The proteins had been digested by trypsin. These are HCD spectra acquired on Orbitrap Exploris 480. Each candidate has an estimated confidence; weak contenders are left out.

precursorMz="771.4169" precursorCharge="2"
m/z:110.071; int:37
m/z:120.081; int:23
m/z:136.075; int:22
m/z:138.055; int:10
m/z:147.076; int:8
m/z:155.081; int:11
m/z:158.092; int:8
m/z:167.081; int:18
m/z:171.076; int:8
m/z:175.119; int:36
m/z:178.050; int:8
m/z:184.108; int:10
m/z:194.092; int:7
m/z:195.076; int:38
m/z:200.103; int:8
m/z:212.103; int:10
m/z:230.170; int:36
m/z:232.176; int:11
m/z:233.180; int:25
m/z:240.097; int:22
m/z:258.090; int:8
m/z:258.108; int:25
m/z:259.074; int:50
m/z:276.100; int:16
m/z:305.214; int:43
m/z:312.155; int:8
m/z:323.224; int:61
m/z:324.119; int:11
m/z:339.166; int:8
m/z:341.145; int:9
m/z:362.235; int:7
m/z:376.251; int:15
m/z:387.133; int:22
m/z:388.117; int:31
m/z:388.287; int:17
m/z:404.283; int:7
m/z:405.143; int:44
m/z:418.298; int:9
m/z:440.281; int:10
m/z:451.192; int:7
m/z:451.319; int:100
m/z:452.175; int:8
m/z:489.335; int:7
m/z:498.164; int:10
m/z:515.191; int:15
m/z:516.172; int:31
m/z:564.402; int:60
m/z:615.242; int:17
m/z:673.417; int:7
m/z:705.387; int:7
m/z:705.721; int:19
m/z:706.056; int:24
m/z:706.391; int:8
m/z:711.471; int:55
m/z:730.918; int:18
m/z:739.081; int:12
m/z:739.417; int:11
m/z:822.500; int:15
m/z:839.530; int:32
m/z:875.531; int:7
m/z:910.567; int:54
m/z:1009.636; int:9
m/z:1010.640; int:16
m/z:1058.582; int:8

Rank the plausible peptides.
QM(ox)EQVAQFLK(tmtpro)
How sure: high
Other contenders: none

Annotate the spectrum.
y1 +K(tmtpro) 451.319 | y2 +L 564.402 | y3 +F 711.471 | y4 +Q 839.530 | y5 +A 910.567 | y6 +V 1009.636 | b2 +QM(ox) 276.100 | b3 +E 405.143 | y4-17 822.500 | b2-64 212.103 | b2-18 258.090 | b2-17 259.074 | b3-64 341.145 | b3-18 387.133 | b3-17 388.117 | b4-18 515.191 | b4-17 516.172 | b5-17 615.242 | parent-64^2+ 739.417 | internal-AQ 200.103 | internal-EQ-18 240.097 | internal-EQ 258.108 | imm. F 120.081 | whole tag 305.214